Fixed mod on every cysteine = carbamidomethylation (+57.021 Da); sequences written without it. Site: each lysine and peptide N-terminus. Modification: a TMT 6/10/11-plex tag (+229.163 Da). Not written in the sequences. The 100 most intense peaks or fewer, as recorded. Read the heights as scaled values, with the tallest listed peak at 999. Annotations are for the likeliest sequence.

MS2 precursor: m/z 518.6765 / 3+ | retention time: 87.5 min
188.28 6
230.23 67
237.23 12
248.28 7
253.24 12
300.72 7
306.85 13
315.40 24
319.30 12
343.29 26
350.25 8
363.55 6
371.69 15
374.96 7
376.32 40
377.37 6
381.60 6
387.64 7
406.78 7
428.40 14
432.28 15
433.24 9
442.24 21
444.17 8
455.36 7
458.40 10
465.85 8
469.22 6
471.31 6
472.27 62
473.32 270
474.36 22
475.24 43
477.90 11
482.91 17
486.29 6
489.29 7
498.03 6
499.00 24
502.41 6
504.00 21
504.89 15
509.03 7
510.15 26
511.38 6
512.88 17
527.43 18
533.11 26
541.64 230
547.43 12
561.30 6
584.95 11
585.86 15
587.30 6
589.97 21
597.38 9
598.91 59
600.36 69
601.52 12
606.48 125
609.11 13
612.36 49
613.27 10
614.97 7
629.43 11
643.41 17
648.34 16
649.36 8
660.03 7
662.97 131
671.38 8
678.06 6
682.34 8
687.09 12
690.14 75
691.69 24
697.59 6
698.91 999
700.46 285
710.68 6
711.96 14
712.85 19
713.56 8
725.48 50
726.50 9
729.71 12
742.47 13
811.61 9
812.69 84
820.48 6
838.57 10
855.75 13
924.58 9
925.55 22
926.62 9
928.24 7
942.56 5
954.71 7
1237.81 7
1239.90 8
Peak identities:
| m/z | ion |
|---|---|
| 473.32 | y2 |
| 541.64 | b7^2 |
| 606.48 | y8^2 |
| 812.69 | b5 |
| 600.36 | b3 |
| 472.27 | b2 |
| 725.48 | y4-NH3 |
| 612.36 | y3-NH3 |
| 376.32 | y1 |
| 343.29 | b1 |
| 925.55 | b6 |
| 474.36 | y2 M+1 |
| 589.97 | b8^2 |
| 601.52 | b3 M+1 |
| 613.27 | y3-NH3 M+1 |
| 926.62 | b6 M+1 |
| 726.50 | y4-NH3 M+1 |
| 377.37 | y1 M+1 |
Leading candidate: IEQVIIRPK
Match confidence: near certain
Lower-ranked matches: none found
Modifications: only the fixed ones | Calculated monoisotopic mass: 1553.0070 Da | Mass error: +0.4 ppm | Intensity explained: 31% | Bonds covered: 7 of 8 | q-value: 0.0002 | Source protein: Niemann-Pick type protein 1B (PAPYR_1949, A0ABQ8UVJ2) | Taxon: Paratrimastix pyriformis | Neutral mass: 1553.008 Da | Stretches of unproven order: V4-I5

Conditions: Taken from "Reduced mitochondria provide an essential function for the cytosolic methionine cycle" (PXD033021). The material is from Paratrimastix pyriformis. Experimental condition: material: cells; tmt channels: differential centrifugation subcellular fractions (LOPIT). Proteolysis: trypsin. MS2 spectra: CID, acquired on Orbitrap Fusion. Fragments were measured at unit resolution, so match them within 0.5 m/z.